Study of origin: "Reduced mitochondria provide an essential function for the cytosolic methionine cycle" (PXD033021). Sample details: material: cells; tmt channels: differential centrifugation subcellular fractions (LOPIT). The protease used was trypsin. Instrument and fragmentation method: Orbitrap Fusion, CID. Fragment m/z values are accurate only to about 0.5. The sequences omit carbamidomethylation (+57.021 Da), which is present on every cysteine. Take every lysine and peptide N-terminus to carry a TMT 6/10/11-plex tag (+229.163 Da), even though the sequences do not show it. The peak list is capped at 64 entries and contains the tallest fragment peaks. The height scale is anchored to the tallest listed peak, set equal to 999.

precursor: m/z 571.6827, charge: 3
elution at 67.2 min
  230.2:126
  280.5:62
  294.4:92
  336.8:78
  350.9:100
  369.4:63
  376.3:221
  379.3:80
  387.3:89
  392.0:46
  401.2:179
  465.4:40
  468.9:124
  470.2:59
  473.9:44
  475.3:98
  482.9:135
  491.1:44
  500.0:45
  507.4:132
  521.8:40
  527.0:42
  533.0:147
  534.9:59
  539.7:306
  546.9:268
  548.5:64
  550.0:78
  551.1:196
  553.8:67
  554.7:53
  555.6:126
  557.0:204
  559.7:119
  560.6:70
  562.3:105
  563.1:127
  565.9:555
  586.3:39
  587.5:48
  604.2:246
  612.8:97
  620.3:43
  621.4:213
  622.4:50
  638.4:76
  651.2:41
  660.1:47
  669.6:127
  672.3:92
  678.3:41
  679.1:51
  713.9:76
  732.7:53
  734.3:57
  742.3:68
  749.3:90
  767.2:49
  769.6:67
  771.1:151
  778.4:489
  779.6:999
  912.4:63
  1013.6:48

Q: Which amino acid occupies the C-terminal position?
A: K (lysine).

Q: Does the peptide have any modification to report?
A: Negative.

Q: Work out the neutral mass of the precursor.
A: 1712.026 Da. Working: subtract the proton mass 1.00728 from the m/z, then multiply by 3.

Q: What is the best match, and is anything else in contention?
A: KITYQNMK (near certain)

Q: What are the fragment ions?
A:
b1++	294.4
b2++	350.9
y1	376.3
b3++	401.2
b4++	482.9
y2 or y6++	507.4
b5++	546.9
precursor-H2O+++	565.9
b1	587.5
b6++	604.2
y3	621.4
y3 isotope	622.4
b7++	669.6
y4	749.3
y5	912.4
y6	1013.6

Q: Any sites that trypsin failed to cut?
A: The peptide has 1, after K1.